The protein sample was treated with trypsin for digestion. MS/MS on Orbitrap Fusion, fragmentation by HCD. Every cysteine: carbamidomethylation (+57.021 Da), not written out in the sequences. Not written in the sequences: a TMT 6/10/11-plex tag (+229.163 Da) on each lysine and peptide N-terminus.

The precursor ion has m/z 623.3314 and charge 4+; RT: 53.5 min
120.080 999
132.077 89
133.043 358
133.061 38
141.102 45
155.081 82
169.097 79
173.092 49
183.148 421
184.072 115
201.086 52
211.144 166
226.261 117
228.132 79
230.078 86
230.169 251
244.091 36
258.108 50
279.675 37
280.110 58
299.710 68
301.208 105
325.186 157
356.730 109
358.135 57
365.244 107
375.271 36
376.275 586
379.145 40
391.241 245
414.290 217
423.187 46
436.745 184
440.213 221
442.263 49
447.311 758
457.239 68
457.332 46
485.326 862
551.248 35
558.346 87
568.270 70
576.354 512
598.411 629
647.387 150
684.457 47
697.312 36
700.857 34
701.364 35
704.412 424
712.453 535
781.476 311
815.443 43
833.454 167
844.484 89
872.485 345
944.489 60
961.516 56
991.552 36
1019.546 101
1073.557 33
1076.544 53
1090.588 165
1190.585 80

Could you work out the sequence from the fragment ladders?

The precursor is at m/z 623.3314, its charge is 4+, and its neutral mass is 2489.296 Da.

Starting from water plus a proton (19.018), the y series reads from the C-terminus:
y1 376.275: +357.257 = K(+229.16)
y2 447.311: +71.036 = A
y3 576.354: +129.043 = E
y4 647.387: +71.033 = A
y5 704.412: +57.025 = G
y6 833.454: +129.042 = E
y7 961.516: +128.062 = Q
y8 1076.544: +115.028 = D
y9 1190.585: +114.041 = N
What remains between the final y ion and the whole peptide (MH+)? 1299.72 = a gap of unknown composition

Beginning at a proton (1.007), read the b ions from the N-terminus:
b1 301.208: +300.201 = A with the terminal +229.16
b2 414.290: +113.082 = L/I
b3 485.326: +71.036 = A
b4 598.411: +113.085 = L/I
b5 712.453: +114.042 = N
b6 872.485: +160.032 = C(+57.02)
b7 1019.546: +147.061 = F
b8 1090.588: +71.042 = A

Across the two ladders, b 1090.588 to the complement of y 1190.585: 210.14 = a gap that could be L/I + P

The steps fix ALALNCFA[gap 210.14]NDQEGAEAK, where a mass stands for residues that they leave open. Read L as L or I.

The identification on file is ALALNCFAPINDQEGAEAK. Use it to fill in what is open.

Gap 210.14 -> PI (210.137)
Calculated mass 2489.299 Da; observed 2489.296 Da.

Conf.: high, 99%
Fragment assignments:
120.08	imm F
133.04	imm C(cam)
141.10	internal-AP-CO
169.10	internal-AP
173.09	internal-AE-CO
183.15	internal-PI-CO
201.09	internal-AE
211.14	internal-PI
228.13	internal-LN
230.08	internal-ND
230.17	intact tag
244.09	internal-DQ
258.11	internal-QE
279.68	y3-H2O 2+
301.21	b1
325.19	internal-PIN
358.14	internal-NDQ
376.28	y1
379.15	internal-CFA
414.29	b2
440.21	internal-PIND
447.31	y2
457.33	a3
485.33	b3
558.35	y3-H2O
568.27	internal-PINDQ
576.35	y3
598.41	b4
647.39	y4
684.46	a5
697.31	internal-PINDQE
700.86	y11 2+
701.36	y11 2+ iso1
704.41	y5
712.45	b5
815.44	y6-H2O
833.45	y6
844.48	a6
872.49	b6
944.49	y7-NH3
961.52	y7
991.55	a7
1019.55	b7
1073.56	b8-NH3
1076.54	y8
1090.59	b8
1190.59	y9